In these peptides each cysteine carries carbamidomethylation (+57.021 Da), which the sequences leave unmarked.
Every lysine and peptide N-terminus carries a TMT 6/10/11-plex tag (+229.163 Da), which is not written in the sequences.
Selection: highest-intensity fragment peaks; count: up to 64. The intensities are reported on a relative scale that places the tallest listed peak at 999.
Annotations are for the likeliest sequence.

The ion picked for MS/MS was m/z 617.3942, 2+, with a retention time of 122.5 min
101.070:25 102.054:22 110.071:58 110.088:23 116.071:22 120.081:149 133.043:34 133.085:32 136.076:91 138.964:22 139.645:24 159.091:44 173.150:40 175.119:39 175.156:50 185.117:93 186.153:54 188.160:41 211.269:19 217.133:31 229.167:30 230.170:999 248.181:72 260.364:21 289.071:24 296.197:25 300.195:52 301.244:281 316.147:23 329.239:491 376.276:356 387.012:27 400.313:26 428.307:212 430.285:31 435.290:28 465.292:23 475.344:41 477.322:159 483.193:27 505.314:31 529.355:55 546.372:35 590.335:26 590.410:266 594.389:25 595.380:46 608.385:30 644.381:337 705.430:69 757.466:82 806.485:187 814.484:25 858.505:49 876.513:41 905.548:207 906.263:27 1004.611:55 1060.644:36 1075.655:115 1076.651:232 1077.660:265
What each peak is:
230.170: cleaved tag
301.244: a1+
329.239: b1+
376.276: y1+
400.313: a2+
428.307: b2+
477.322: y2+
529.355: b3+
590.410: y3+
608.385: precursor-H2O++
644.381: b4+
705.430: y4+
757.466: b5+
806.485: y5+
858.505: b6+
905.548: y6+
Top candidate: VVTDLTK, confident, 99%
Theoretical neutral mass: 1232.7746 Da
Mass error: -0.6 ppm
Bonds covered: 6 of 6
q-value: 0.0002
Protein: Albumin (ALB, P49822)
Residues: 258-264
Species: Canis lupus
Order not fixed by the main ion series: none

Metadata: The sample originates from Canis lupus. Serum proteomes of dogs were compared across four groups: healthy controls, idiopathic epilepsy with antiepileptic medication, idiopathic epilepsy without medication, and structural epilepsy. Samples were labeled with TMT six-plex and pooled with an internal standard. Recorded for this sample: material: serum. The proteins were cleaved with trypsin. Recorded on Q Exactive.